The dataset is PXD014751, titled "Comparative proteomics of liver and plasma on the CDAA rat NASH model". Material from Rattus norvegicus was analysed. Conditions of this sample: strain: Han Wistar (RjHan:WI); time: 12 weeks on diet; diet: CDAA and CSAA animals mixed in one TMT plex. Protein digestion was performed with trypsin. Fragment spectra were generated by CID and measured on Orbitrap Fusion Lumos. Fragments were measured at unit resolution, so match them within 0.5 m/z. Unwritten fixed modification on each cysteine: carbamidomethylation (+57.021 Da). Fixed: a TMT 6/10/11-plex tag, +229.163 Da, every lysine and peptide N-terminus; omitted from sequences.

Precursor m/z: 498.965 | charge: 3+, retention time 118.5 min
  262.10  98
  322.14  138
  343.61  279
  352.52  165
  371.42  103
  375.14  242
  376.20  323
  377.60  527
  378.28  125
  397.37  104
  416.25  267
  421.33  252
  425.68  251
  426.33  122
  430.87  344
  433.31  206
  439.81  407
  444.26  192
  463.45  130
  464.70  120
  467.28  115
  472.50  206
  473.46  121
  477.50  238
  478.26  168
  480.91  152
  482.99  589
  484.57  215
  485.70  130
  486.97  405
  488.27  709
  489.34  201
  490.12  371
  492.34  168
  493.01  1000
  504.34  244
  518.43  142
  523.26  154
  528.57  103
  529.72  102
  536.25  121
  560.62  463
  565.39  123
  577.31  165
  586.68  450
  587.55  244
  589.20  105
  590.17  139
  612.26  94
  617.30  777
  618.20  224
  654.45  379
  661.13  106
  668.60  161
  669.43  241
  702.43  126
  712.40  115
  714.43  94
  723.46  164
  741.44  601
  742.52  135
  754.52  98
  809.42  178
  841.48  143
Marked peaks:
  262.10 y2+
  371.42 b5++
  375.14 y3+
  377.60 y6++
  416.25 a2+
  421.33 y7++
  430.87 b6-H2O++
  439.81 b6++
  444.26 b2+
  488.27 y4+
  489.34 y4+ M+1
  493.01 prec-H2O+++
  504.34 b7++
  560.62 b8++
  617.30 y5+ or b9++
  654.45 b4+
  661.13 b10++
  723.46 b5-H2O+
  741.44 b5+
  742.52 b5+ M+1
  841.48 y7+
Interpretation: LTPLSHEIISR, 0.99
PTMs: only the fixed ones
Monoisotopic mass: 1493.8769 Da
Intensity explained: 48%
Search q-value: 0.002
Taxon: Rattus norvegicus
Neutral mass: 1493.873 Da
Residues whose order the peaks leave open: L1-T2, P3-L4